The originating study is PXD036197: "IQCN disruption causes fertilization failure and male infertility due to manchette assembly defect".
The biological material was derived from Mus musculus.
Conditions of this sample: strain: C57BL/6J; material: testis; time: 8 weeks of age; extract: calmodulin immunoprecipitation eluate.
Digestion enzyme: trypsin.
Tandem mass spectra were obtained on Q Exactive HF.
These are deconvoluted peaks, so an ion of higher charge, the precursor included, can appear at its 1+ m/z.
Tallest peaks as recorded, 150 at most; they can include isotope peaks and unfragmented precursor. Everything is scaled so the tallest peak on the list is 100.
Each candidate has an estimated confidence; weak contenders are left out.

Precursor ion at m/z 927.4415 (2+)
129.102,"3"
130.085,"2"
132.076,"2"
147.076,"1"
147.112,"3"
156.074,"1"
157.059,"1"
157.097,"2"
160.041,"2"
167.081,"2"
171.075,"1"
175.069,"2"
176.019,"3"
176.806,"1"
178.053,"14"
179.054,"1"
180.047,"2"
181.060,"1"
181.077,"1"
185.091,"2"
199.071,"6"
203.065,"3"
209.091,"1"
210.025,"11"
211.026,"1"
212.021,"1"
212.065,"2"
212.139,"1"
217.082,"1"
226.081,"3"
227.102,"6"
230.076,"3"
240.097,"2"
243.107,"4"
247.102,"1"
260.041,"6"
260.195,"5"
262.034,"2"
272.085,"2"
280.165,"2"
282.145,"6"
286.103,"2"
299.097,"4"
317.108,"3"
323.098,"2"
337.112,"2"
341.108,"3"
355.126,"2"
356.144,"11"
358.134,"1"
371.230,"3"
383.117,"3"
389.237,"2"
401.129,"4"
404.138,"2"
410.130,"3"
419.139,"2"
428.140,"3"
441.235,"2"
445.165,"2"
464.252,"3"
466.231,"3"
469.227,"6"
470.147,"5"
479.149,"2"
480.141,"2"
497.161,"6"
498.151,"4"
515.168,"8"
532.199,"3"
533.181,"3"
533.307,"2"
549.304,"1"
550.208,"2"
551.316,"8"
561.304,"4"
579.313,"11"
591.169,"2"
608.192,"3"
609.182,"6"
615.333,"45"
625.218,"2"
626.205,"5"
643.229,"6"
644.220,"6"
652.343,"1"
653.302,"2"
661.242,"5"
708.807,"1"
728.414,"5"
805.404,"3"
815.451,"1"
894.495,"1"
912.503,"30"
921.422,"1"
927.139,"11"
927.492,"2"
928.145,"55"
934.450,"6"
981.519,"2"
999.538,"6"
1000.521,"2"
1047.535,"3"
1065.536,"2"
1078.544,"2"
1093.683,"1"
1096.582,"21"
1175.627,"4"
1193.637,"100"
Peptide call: ESSDNQPPSPSLPEELK
Posterior probability: 99%
Modified residues: none | Formula: C78H124N20O32 | Monoisotopic mass: 1852.8691 Da | Precursor error: -0.3 ppm | Share of listed intensity explained: 60% | Backbone bonds with an ion: 13 of 16 | Protein: Capping protein-inhibiting regulator of actin dynamics (Cracd, Q5PR69) | Protein's organism: Mus musculus | Observed mass: 1852.868 Da
Peak assignments:
m/z 129.102: y1-H2O
m/z 130.085: y1-NH3
m/z 147.076: internal-SS-CO
m/z 147.112: y1
m/z 157.059: internal-SS-H2O
m/z 157.097: internal-PS-CO
m/z 167.081: internal-PS-H2O
m/z 175.069: internal-SS
m/z 185.091: internal-PS
m/z 199.071: b2-H2O
m/z 203.065: internal-SD
m/z 209.091: internal-PE-H2O
m/z 217.082: b2
m/z 227.102: internal-PE
m/z 230.076: internal-DN
m/z 243.107: internal-NQ
m/z 260.195: y2
m/z 282.145: internal-PPS
m/z 286.103: b3-H2O
m/z 299.097: internal-SDN-H2O
m/z 317.108: internal-SDN
m/z 356.144: internal-PEE
m/z 358.134: internal-DNQ
m/z 371.230: y3-H2O
m/z 389.237: y3
m/z 401.129: b4-H2O
m/z 404.138: internal-SSDN
m/z 419.139: b4
m/z 445.165: internal-SDNQ
m/z 466.231: internal-PPSPS
m/z 469.227: internal-LPEE
m/z 515.168: b5-H2O
m/z 533.181: b5
m/z 579.313: internal-PPSPSL
m/z 615.333: y5
m/z 643.229: b6-H2O
m/z 644.220: b6-NH3
m/z 652.343: y12-H2O²⁺
m/z 661.242: b6
m/z 728.414: y6
m/z 815.451: y7
m/z 894.495: y8-H2O
m/z 912.503: y8
m/z 981.519: y9-H2O
m/z 999.538: y9
m/z 1096.582: y10
m/z 1175.627: y11-H2O
m/z 1193.637: y11